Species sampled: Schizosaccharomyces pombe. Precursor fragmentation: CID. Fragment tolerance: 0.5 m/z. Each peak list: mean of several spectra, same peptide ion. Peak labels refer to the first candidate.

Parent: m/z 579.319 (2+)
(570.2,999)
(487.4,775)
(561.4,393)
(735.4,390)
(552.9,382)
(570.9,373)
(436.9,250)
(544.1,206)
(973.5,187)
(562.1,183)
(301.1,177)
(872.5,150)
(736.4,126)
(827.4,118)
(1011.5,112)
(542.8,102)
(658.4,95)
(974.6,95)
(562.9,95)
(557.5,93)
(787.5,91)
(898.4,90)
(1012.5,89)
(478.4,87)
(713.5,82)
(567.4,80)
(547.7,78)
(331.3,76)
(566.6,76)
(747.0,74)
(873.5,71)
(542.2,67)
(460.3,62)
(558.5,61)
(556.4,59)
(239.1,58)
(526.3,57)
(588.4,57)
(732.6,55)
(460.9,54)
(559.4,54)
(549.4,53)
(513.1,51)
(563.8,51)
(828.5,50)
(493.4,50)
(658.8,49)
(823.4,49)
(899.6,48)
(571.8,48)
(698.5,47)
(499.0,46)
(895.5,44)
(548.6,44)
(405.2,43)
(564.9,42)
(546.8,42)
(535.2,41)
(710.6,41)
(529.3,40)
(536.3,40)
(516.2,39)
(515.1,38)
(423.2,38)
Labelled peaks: {"y3": 331.3, "y4": 460.3, "y5": 588.4, "y6": 735.4, "y7": 872.5, "y7++": 436.9, "y8": 973.5, "y8++": 487.4, "y9++": 544.1, "b4": 423.2, "b6": 698.5, "b7": 827.4, "b8": 898.4, "b9": 1011.5, "y8-H2O++": 478.4, "b4-H2O": 405.2, "y6 isotope": 736.4, "b7 isotope": 828.5, "y7 isotope": 873.5, "b8 isotope": 899.6, "y8 isotope": 974.6, "b9 isotope": 1012.5}
Ranked matches:
- AITHFQEALK 99%
Modified residues: none
Monoisotopic mass: 1156.6241 Da
Source protein: DnaJ homolog subfamily C member 7 homolog (SPBC543.02c, Q9HGM9)
Position in protein: 196-205
Species: Schizosaccharomyces pombe